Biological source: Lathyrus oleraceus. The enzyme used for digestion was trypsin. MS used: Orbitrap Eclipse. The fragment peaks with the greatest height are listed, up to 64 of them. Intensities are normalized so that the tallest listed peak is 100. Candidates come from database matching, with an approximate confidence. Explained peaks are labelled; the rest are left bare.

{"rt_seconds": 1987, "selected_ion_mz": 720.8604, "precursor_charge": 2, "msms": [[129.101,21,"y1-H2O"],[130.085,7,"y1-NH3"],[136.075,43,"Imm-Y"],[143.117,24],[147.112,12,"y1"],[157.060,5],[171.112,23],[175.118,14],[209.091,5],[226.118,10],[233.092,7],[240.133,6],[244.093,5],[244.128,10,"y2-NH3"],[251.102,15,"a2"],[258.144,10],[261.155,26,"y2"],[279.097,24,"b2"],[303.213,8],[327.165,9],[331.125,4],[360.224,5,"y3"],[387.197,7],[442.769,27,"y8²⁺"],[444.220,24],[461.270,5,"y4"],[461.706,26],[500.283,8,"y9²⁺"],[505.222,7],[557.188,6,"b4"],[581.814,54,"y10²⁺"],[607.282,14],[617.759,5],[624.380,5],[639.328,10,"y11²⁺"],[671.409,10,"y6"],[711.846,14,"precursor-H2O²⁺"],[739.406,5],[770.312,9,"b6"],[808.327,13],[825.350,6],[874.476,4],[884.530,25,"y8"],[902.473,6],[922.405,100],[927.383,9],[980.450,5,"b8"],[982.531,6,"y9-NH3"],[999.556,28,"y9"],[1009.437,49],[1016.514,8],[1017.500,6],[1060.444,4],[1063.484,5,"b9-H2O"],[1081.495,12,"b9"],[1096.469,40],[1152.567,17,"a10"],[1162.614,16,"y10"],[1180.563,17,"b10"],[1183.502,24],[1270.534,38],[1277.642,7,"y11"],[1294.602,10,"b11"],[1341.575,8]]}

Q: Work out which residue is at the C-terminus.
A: K, that is, lysine.

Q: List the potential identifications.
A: YDYN(deam)GRPLTVNK [confident, 99%]